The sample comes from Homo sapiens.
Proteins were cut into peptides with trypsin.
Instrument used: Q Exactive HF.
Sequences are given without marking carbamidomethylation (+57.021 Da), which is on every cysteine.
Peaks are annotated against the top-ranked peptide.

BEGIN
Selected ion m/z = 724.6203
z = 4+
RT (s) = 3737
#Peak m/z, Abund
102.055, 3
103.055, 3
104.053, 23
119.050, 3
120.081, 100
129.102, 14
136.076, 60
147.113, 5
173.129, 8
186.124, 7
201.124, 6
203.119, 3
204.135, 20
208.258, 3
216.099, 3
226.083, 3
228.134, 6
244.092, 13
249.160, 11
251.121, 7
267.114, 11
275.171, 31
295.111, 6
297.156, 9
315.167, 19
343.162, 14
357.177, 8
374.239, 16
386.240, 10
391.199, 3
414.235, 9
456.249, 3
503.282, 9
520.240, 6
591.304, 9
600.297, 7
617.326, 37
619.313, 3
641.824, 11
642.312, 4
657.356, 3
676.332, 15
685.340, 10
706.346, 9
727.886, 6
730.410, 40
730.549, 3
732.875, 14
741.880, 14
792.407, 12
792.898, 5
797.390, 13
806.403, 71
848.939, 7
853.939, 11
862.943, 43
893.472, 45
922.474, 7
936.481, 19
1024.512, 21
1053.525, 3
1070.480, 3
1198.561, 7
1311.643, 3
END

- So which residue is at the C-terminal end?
  Lysine (K).

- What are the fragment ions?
  102.055: imm(E); 104.053: imm(M); 120.081: imm(F); 129.102: y1-H2O; 136.076: imm(Y); 147.113: y1; 173.129: a2; 186.124: y2-H2O; 201.124: b2; 204.135: y2; 216.099: int TN; 226.083: int NE-H2O; 228.134: int LN; 244.092: int NE; 267.114: int MY-CO; 275.171: y3; 295.111: int MY; 297.156: b3-H2O; 315.167: b3; 343.162: int NEV; 357.177: int LNE; 374.239: y4; 386.240: a4; 391.199: int YLN; 414.235: b4; 456.249: int LNEV; 503.282: y5; 520.240: int YLNE; 591.304: b11++; 600.297: y6-NH3; 617.326: y6; 641.824: b12++; 657.356: b6; 676.332: b13-H2O++; 685.340: b13++; 730.410: y7; 732.875: b14-H2O++; 741.880: b14++; 797.390: b15-H2O++; 806.403: b15++; 848.939: y15-H2O++; 853.939: b16-H2O++; 862.943: b16++; 893.472: y8; 936.481: b17++; 1024.512: y9; 1053.525: b10

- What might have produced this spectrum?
  VTNVKDGTTHQTSLELFMYLNEVAGK
How sure: confident
Other candidates: none close

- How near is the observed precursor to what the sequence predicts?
  Calc. m/z 724.6194, error +1.3 ppm.

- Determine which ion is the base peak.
  At m/z 120.081 the ion is imm(F), which denotes the immonium ion of phenylalanine.